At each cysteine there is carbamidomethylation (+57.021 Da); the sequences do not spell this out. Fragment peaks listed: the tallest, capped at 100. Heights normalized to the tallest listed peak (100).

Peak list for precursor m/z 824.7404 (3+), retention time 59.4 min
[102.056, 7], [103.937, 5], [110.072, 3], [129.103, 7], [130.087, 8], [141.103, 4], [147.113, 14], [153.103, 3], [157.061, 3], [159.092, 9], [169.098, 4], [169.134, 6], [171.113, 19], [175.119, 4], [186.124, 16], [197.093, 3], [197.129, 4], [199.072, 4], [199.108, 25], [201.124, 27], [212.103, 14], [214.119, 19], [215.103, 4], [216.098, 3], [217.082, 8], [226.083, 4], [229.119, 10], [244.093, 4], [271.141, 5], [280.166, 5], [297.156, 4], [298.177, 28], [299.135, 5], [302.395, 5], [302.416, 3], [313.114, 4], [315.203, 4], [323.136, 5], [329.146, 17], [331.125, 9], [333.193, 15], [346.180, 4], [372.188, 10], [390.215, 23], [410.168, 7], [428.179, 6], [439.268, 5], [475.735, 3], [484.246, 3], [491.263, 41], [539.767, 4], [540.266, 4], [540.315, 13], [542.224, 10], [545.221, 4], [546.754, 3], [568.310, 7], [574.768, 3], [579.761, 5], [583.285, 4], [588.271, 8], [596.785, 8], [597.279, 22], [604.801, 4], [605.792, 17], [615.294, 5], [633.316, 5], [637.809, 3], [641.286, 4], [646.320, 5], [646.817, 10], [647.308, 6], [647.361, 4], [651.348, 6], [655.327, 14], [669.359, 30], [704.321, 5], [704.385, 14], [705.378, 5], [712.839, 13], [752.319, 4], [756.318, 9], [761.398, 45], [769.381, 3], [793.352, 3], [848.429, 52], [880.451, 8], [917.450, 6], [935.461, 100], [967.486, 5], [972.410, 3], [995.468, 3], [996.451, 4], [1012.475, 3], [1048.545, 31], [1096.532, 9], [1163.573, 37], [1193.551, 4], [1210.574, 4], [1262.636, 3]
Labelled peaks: {"y10": 935.461, "y9": 848.429, "y8": 761.398, "y4": 491.263, "y12": 1163.573, "y11": 1048.545, "b5": 669.359, "b3": 298.177, "int IS": 201.124, "b2": 199.108, "y3": 390.215, "b10-NH3^2+": 597.279, "a2": 171.113, "int NV": 214.119, "b10^2+": 605.792, "int NVD": 329.146, "int NV-CO": 186.124, "y2": 333.193, "int PN": 212.103, "y1": 147.113, "b11^2+": 655.327, "b12^2+": 712.839, "b4": 540.315, "b11-NH3^2+": 646.817, "int PNSEN": 542.224, "int K[GG]E": 372.188, "int DI": 229.119, "imm. W": 159.092, "b9": 1096.532, "int NSE": 331.125, "y1-NH3": 130.087, "b7": 880.451, "b10-H2O^2+": 596.785, "int SE": 217.082, "int PVK[GG]E": 568.310, "imm. E": 102.056, "y1-H2O": 129.103, "y10-H2O": 917.450, "int PV-CO": 169.134, "int EPNS": 428.179, "b5-H2O": 651.348, "int GGGV": 271.141, "int PNS": 299.135, "b12-NH3^2+": 704.321, "b3-H2O": 280.166, "b11-H2O^2+": 646.320, "b8": 967.486, "int PVK[GG]": 439.268, "b10": 1210.574, "int EN-H2O": 226.083, "int K[GG]EPN": 583.285, "int VD": 215.103, "b9-H2O^2+ M+1": 540.266, "int SE-H2O": 199.072, "b10-NH3": 1193.551, "int EN": 244.093, "int PV": 197.129, "b9-H2O^2+": 539.767, "int NSE-H2O": 313.114, "y13": 1262.636, "b8-NH3^2+": 475.735, "int EN-CO": 216.098, "b8^2+": 484.246, "b13^2+": 769.381}
First choice: TPVK[GG]EPNSENVDISSGGGVTGWK (confidence 99%)
Mods: a diglycine remnant of ubiquitin on K4
Formula: C105H166N30O39
Theoretical neutral mass: 2471.1928 Da
Precursor error: +2.6 ppm
Species: Homo sapiens
Neutral mass: 2471.199 Da
Order taken from the database: T1-P2, P6-N7, G16-V19

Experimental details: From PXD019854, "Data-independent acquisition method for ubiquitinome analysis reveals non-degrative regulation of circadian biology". The sample is from Homo sapiens. Sample conditions: strain: U2OS; material: cells; treatment: MG132 (proteasome inhibitor); dose: 10 µM; time: 4 h; medium: DMEM with 10% fetal bovine serum; extract: diGly (K-ε-GG) antibody enrichment; fraction: pool P2. Cleaved with trypsin. Which instrument and fragmentation? Q Exactive and HCD.